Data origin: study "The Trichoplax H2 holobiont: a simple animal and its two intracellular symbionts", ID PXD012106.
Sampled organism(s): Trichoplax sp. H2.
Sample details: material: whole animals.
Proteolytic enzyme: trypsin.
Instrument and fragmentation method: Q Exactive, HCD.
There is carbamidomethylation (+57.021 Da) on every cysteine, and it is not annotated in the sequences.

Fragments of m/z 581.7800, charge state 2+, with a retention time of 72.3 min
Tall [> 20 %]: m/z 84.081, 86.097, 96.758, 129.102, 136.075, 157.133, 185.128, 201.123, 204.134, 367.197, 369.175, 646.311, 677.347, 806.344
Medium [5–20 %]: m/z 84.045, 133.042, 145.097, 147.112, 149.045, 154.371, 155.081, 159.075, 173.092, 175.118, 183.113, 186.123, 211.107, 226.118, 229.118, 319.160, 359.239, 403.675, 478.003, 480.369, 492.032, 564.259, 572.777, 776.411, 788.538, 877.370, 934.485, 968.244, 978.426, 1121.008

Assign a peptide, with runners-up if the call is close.
IATACGDDAIR (prob. 0.99)

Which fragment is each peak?
immonium L/I 86.097, a2 157.133, b2 185.128, y6 646.311, y7 806.344, y9 978.426, immonium C(cam) 133.042, y3 359.239, parent-H2O++ 572.777, y7++ 403.675, y1 175.118

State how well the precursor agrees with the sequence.
Taking 581.7797 as the calculated m/z, the error equals +0.5 ppm.

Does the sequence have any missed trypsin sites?
Zero.